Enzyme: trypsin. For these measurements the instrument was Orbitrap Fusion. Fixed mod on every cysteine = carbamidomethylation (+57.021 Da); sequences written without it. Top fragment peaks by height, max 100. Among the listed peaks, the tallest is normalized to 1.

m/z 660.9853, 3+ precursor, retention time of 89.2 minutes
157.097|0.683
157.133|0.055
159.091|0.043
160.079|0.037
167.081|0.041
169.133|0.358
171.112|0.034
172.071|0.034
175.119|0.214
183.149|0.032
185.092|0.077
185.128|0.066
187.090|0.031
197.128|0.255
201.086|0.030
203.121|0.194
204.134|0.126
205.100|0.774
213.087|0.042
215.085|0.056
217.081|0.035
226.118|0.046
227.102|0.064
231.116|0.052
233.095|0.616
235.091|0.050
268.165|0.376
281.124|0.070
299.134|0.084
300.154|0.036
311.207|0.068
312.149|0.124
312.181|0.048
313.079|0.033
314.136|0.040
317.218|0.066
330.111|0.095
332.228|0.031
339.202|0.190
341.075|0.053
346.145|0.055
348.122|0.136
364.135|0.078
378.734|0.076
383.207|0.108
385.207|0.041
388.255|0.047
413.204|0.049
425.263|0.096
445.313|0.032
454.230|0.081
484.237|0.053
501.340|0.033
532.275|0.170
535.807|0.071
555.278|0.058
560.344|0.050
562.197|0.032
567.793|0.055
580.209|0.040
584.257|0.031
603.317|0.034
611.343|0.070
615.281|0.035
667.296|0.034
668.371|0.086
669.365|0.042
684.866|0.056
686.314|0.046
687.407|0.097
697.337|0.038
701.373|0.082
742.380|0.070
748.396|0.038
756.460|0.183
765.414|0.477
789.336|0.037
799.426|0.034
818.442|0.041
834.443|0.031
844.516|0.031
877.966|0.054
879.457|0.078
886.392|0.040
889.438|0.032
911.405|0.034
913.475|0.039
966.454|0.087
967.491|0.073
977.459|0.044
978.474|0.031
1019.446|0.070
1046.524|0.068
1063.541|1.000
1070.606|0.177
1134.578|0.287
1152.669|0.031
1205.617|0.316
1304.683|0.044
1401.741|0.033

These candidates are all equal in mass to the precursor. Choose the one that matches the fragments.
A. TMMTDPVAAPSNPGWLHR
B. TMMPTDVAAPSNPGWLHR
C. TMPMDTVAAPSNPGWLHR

Choice A (TMMTDPVAAPSNPGWLHR). Matched b and y ions stand at 19 for A, 17 for B and 16 for C.

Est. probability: 99%
What each peak is: 157.10 [PS-CO internal], 159.09 [W immonium], 167.08 [PS-H2O internal], 169.13 [PV-CO internal], 171.11 [VA internal], 175.12 [y_1], 185.09 [PS internal], 197.13 [PV internal], 205.10 [a_2], 213.09 [DP internal], 215.09 [b_2-H2O], 217.08 [TD internal], 233.10 [b_2], 268.17 [PVA internal], 281.12 [PSN-H2O internal], 299.13 [PSN internal], 312.18 [y_2], 314.14 [TDP internal], 330.11 [MTD-H2O internal], 339.20 [PVAA internal], 348.12 [MTD internal], 364.14 [b_3], 383.21 [y_6(2+)], 413.20 [TDPV internal], 425.26 [y_3], 532.28 [y_9(2+)], 562.20 [b_5-H2O], 567.79 [y_10(2+)], 580.21 [b_5], 603.32 [y_11(2+)], 611.34 [y_4], 701.37 [y_13(2+)], 765.41 [y_6], 879.46 [y_7], 1046.52 [y_9-NH3], 1063.54 [y_9], 1134.58 [y_10], 1205.62 [y_11], 1304.68 [y_12], 1401.74 [y_13]